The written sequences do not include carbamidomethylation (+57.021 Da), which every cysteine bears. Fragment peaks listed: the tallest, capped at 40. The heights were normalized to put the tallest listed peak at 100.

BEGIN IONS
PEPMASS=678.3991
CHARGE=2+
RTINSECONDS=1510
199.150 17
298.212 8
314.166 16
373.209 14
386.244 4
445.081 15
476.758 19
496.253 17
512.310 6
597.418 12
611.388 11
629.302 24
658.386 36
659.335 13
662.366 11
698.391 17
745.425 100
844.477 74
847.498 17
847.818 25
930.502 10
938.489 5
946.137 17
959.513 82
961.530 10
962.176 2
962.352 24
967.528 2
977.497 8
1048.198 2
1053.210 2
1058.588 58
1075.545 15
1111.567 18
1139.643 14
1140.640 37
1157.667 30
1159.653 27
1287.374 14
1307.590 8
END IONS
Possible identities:
1) VVVVDVSAQQIAK, confident, 99%
Monoisotopic mass: 1354.7820 Da
Error: +1.2 ppm
Source protein: UDP-glucose 6-dehydrogenase (AM587_10016301, W2JY69)
Protein positions: 33-45
Annotated peaks: 298.212 [b3]; 373.209 [y7 2+]; 512.310 [b5]; 611.388 [b6]; 658.386 [y6]; 745.425 [y7]; 844.477 [y8]; 959.513 [y9]; 1058.588 [y10]; 1139.643 [y11-H2O]; 1140.640 [y11-NH3]; 1157.667 [y11]

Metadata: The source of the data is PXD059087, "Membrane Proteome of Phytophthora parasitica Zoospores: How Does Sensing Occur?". Sample from Phytophthora nicotianae. Sample conditions: material: zoospore flagella membrane fraction; time: zoospore stage; medium: V8 liquid medium, then 2% water agar for 7 days, zoospores released in water; extract: membrane-enriched (Mem-PER), SDS-PAGE gel band in-gel tryptic digest. The enzyme used for digestion was trypsin. Mass spectrometer: timsTOF Pro.